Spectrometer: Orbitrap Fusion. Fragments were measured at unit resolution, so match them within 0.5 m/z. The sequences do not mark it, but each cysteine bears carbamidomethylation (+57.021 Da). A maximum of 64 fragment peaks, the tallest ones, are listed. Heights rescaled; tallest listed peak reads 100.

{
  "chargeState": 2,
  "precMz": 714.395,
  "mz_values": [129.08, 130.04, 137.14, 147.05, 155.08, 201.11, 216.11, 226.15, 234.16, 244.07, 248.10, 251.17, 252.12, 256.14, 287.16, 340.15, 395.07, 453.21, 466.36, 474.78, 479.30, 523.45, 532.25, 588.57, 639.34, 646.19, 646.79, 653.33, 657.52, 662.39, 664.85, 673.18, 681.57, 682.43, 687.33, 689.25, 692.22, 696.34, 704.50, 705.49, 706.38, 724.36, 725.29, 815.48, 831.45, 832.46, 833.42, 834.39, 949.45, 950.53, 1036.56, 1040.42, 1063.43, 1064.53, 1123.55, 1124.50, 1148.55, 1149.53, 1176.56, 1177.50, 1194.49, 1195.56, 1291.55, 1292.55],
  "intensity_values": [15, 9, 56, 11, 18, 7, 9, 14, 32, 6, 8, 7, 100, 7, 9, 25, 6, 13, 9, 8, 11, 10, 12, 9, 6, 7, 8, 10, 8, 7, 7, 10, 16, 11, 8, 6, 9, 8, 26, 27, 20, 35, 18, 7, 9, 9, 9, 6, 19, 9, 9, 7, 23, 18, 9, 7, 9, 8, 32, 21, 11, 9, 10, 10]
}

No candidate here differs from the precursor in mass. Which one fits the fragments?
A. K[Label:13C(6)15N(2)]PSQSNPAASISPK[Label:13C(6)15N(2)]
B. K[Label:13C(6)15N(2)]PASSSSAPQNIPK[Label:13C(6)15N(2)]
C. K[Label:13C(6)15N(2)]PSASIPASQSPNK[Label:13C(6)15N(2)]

Best fit: B

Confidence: high, 99%
Fragment ions:
m/z 155.08: y1
m/z 252.12: y2
m/z 704.50: y6
m/z 1036.56: y10
m/z 1123.55: y11
m/z 1194.49: y12
m/z 1291.55: y13
m/z 646.79: y13^2+
m/z 234.16: b2
m/z 653.33: b7
m/z 724.36: b8
m/z 1063.43: b11
m/z 532.25: b11^2+
m/z 1176.56: b12
m/z 137.14: y1-H2O
m/z 687.33: y6-NH3
m/z 216.11: b2-H2O
m/z 287.16: b3-H2O
m/z 696.34: a8
m/z 1148.55: a12
m/z 466.36: y9-H2O^2+ or b10-H2O^2+
m/z 479.30: y4 or b5
m/z 949.45: y9 or b10
m/z 705.49: p-H2O^2+
m/z 725.29: b8 isotope
m/z 1064.53: b11 isotope
m/z 1124.50: y11 isotope
m/z 1177.50: b12 isotope
m/z 1195.56: y12 isotope
m/z 1292.55: y13 isotope